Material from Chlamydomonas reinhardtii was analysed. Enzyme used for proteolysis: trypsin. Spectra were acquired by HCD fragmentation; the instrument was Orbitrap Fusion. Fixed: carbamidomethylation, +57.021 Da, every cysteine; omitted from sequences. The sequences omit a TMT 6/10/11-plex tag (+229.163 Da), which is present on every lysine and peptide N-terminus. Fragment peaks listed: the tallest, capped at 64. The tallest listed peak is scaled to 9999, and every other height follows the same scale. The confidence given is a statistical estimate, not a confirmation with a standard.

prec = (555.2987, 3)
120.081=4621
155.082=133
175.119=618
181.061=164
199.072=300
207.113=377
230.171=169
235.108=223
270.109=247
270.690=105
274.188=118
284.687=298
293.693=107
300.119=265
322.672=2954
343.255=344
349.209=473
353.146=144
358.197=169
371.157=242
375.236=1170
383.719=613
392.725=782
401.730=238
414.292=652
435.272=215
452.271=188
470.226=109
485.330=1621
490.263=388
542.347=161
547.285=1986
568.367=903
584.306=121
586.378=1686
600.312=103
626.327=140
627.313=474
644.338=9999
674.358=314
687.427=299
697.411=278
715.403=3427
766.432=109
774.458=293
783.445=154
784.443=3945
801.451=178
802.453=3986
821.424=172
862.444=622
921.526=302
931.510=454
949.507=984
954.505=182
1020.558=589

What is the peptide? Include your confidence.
{"LAATESFAPGDTVR": 0.99}

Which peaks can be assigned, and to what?
| m/z | ion |
|---|---|
| 644.338 | y6 |
| 120.081 | imm F |
| 802.453 | b6 |
| 784.443 | b6-H2O |
| 322.672 | y6^2 |
| 547.285 | y5 |
| 586.378 | b4 |
| 485.330 | b3 |
| 375.236 | y3 |
| 568.367 | b4-H2O |
| 414.292 | b2 |
| 862.444 | y8 |
| 175.119 | y1 |
| 1020.558 | b8 |
| 627.313 | y6-NH3 |
| 931.510 | b7-H2O |
| 490.263 | y4 |
| 207.113 | int(SF-CO) |
| 343.255 | b1 |
| 774.458 | a6 |
| 697.411 | b5-H2O |
| 270.109 | int(PGD) |
| 371.157 | int(PGDT) |
| 235.108 | int(SF) |
| 230.171 | tag ion |
| 626.327 | y6-H2O |
| 155.082 | int(PG) |
| 274.188 | y2 |
| 470.226 | int(PGDTV) |

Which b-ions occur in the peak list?
b1, b2, b3, b4, b6 and b8.

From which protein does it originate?
Uncharacterized protein (CHLRE_09g392867v5, A0A2K3DCH9), residues 1432 to 1445; the same sequence is also encoded elsewhere (other genes: 1).